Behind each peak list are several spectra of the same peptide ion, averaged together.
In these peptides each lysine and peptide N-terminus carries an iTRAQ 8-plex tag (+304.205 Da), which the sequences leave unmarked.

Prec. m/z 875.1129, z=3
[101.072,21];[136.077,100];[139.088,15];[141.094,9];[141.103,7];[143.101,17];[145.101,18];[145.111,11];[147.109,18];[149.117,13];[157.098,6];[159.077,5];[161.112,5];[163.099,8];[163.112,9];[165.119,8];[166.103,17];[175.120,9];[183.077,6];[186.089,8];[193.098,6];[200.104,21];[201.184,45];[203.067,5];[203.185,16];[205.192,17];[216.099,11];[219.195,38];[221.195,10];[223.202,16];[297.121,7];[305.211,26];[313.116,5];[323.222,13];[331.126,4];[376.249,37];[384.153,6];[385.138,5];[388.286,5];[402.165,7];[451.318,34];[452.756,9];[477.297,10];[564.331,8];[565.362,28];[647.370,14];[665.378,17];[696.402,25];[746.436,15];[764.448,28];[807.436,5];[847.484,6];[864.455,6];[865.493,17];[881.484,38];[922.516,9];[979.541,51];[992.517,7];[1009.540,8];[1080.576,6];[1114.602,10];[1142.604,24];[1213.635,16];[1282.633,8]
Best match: ATSTVTGGYAQSDAQGQMNK, confident
Matched intensity: 63%
Cleavages seen: 17 of 19
Protein: Outer membrane protein X (ompX, P0A917)
Residues: 24-43
Residues whose order the peaks leave open: S12-D13, G16-Q17
Fragment ions: 101.072 is imm. Q; 136.077 is imm. Y; 159.077 is TG internal; 186.089 is QG internal; 200.104 is AQ internal; 203.067 is SD internal; 216.099 is QS internal; 305.211 is intact tag; 313.116 is QSD-H2O internal; 331.126 is QSD internal; 376.249 is b1; 402.165 is AQSD internal; 451.318 is y1; 477.297 is b2; 564.331 is b3; 565.362 is y2; 647.370 is b4-H2O; 665.378 is b4; 696.402 is y3; 746.436 is b5-H2O; 764.448 is b5; 807.436 is y4-NH3; 847.484 is b6-H2O; 864.455 is y5-NH3; 865.493 is b6; 881.484 is y5; 922.516 is b7; 979.541 is b8; 992.517 is y6-NH3; 1009.540 is y6; 1080.576 is y7; 1114.602 is a9; 1142.604 is b9; 1213.635 is b10; 1282.633 is y9

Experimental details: Biological source: Escherichia coli. The spectra were recorded with HCD fragmentation.